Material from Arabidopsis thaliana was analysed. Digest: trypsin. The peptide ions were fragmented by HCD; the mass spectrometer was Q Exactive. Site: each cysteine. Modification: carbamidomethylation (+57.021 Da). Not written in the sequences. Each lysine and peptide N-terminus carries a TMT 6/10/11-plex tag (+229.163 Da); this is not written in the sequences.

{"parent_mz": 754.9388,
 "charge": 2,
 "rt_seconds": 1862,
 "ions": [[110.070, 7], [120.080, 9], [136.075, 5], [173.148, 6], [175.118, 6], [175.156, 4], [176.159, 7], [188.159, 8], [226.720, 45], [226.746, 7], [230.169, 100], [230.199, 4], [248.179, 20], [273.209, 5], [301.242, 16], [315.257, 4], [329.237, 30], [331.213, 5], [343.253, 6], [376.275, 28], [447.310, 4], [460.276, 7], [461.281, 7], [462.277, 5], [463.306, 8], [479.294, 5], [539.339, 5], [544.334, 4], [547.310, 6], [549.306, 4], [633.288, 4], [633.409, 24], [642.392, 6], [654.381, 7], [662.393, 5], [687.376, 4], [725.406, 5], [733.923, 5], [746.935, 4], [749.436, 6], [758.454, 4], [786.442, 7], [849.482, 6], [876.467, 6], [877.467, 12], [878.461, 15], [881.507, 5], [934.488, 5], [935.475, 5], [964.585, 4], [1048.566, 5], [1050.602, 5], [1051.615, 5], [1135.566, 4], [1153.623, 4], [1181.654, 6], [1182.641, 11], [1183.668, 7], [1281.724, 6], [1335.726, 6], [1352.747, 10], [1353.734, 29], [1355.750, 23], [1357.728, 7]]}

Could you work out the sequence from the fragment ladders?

The precursor ion (m/z 754.9388, charge 2+) has a neutral mass of 1507.863 Da.

The y ladder begins at 19.018 (water plus a proton) and is read from the C-terminus:
y1 376.275: +357.257 = K(+229.16)
y2 463.306: +87.031 = S
y4 633.409: +170.103 = possibly A + V, or G + L/I (order not shown)
y6 849.482: +216.073 = possibly D + T, or E + S (order not shown)
How far from the last y ion to MH+? 659.39 = a gap of unknown composition

From the N-terminus, the b series, with one proton (1.007) as its origin:
b1 329.237: +328.230 = V with the terminal +229.16
b2 460.276: +131.039 = M
b3 547.310: +87.034 = S
b 876.467: +329.157 = a gap of unknown composition

The complement of y 849.482 lies 113.09 from b 547.310: L/I

Putting the steps together: VMSL{216.073}{170.103}SK. This is not a full sequence. L = Leu or Ile.

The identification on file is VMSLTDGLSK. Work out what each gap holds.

216.073 Da is TD, whose residues add up to 216.075.
170.103 Da is GL, whose residues add up to 170.106.
Peptide mass: 1507.869 Da (calculated).

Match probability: 0.99
Explained peaks: 230.169 [tag ion], 301.242 [a1+], 329.237 [b1+], 376.275 [y1+], 460.276 [b2+], 463.306 [y2+], 547.310 [b3+], 633.409 [y4+], 849.482 [y6+], 876.467 [b6+]